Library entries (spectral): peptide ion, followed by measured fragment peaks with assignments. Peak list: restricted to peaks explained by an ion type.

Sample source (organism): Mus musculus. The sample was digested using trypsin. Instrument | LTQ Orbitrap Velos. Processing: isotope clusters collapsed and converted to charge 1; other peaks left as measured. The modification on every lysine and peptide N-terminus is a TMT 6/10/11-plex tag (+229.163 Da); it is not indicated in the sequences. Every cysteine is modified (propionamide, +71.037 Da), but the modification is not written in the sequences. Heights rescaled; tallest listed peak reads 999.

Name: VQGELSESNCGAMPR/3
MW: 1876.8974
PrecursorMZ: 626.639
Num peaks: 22
102.055 223 immonium E
175.119 146 y1
230.170 240 cleaved tag
272.172 418 y2
329.239 147 b1
403.215 197 y3
457.303 165 b2
514.319 263 b3
531.272 607 y5
643.363 999 b4
705.320 374 y6
756.449 562 b5
819.357 148 y7
825.475 268 b6-H2O
843.483 268 b6
889.362 110 y8-NH3
906.396 426 y8
972.522 191 b7
1035.434 112 y9
1059.561 100 b8
1105.427 109 y10-NH3
1122.475 173 y10
How sure: almost certain

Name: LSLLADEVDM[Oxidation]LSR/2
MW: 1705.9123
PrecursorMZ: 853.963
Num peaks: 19
102.056 132 immonium E
175.121 464 y1
230.173 999 cleaved tag
245.128 186 y2-NH3
315.262 347 a1
343.258 401 b1
430.291 419 b2
458.277 856 y4-CH4SO
522.276 138 y4
543.376 436 b3
656.461 293 b4
727.496 181 b5
801.424 282 y7-CH4SO
842.533 531 b6
971.574 358 b7
987.490 199 y9-CH4SO
1185.677 550 b9
1300.693 498 y12-CH4SO
1706.940 441 precursor
How sure: almost certain

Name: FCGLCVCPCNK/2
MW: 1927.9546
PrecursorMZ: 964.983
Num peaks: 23
230.174 999 cleaved tag
244.117 26 internal CP-CO
272.112 38 internal CP
345.163 65 internal CGL
349.251 136 a1
376.282 132 y1
377.245 166 b1
490.327 84 y2
523.297 64 a2
551.289 86 b2
608.317 172 b3
664.372 45 y3
693.410 122 a4
721.402 232 b4
761.432 592 y4
867.459 155 a5
895.454 385 b5
935.481 315 y5
994.525 211 b6
1034.548 54 y6
1140.580 82 a7
1168.568 211 b7
1928.997 203 precursor
How sure: almost certain

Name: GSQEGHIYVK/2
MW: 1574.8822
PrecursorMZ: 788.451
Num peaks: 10
230.172 182 cleaved tag
376.278 286 y1
475.347 87 y2
631.327 95 b4
638.413 202 y3
688.349 66 b5
825.411 261 b6
938.492 200 b7
1101.566 98 b8
1575.903 999 precursor
How sure: almost certain

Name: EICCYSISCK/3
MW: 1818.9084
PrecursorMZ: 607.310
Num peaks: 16
136.076 501 immonium Y
230.171 180 cleaved tag
319.182 82 y3++
359.214 71 b1
376.277 255 y1
472.300 179 b2
550.321 264 y2
637.355 999 y3
646.346 427 b3
750.442 158 y4
792.392 66 a4
820.392 329 b4
837.472 219 y5
983.451 97 b5
1052.478 180 b6-H2O
1070.487 232 b6
How sure: almost certain